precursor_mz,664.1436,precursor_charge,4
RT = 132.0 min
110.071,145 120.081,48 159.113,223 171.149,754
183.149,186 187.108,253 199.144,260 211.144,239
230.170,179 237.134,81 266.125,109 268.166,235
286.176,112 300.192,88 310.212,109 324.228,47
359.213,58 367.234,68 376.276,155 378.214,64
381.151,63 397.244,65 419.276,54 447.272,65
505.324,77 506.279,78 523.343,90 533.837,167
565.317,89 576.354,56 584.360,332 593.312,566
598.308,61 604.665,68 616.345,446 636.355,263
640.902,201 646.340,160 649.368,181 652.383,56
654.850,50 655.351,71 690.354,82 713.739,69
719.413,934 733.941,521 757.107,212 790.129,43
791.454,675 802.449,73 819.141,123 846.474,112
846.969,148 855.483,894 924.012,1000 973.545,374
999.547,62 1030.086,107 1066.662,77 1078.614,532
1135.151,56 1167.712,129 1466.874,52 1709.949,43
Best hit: VVSVLPIVHQDWLTGK(+229.16)EFK(+229.16), 0.99
Elemental formula: C120[13C]8H203N27[15N]2O31 | Calculated mass: 2652.5409 Da | Mass error: +1.7 ppm | Bonds covered: 17 of 18 | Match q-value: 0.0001 | Observed mass: 2652.545 Da
Ions assigned:
110.071,145 [imm. H] 120.081,48 [imm. F] 159.113,223 [internal VS-CO] 171.149,754 [a2+]
183.149,186 [internal LP-CO] 187.108,253 [internal VS] 199.144,260 [b2+] 211.144,239 [internal LP]
230.170,179 [tag ion] 237.134,81 [internal VH] 266.125,109 [internal HQ] 268.166,235 [b3-H2O+]
286.176,112 [b3+] 300.192,88 [internal SVL] 310.212,109 [internal VLP] 324.228,47 [internal LPI]
359.213,58 [none] 367.234,68 [b4-H2O+] 376.276,155 [y1+] 378.214,64 [none]
381.151,63 [internal HQD] 397.244,65 [internal SVLP] 419.276,54 [none] 447.272,65 [internal PIVH]
505.324,77 [y4++] 506.279,78 [none] 523.343,90 [y2+] 533.837,167 [y5++]
565.317,89 [none] 576.354,56 [none] 584.360,332 [y6++] 593.312,566 [none]
598.308,61 [none] 604.665,68 [none] 616.345,446 [y11+++] 636.355,263 [none]
640.902,201 [y7++] 646.340,160 [none] 649.368,181 [y12+++] 652.383,56 [y3+]
654.850,50 [none] 655.351,71 [none] 690.354,82 [internal PIVHQD] 713.739,69 [none]
719.413,934 [y14+++] 733.941,521 [y8++] 757.107,212 [y15+++] 790.129,43 [y16+++]
791.454,675 [y9++] 802.449,73 [none] 819.141,123 [y17+++] 846.474,112 [y10-H2O++]
846.969,148 [y10-NH3++] 855.483,894 [y10++] 924.012,1000 [y11++] 973.545,374 [y12++]
999.547,62 [none] 1030.086,107 [y13++] 1066.662,77 [y5+] 1078.614,532 [y14++]
1135.151,56 [y15++] 1167.712,129 [y6+] 1466.874,52 [y8+] 1709.949,43 [y10+]

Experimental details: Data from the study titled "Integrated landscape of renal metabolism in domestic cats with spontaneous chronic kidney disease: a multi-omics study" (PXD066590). The sample under study is from Felis catus. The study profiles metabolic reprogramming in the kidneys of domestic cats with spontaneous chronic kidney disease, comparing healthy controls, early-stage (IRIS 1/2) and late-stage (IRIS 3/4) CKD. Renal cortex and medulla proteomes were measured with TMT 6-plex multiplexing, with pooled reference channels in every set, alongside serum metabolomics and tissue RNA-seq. enzyme=trypsin. Acquisition was done on Orbitrap Fusion Lumos.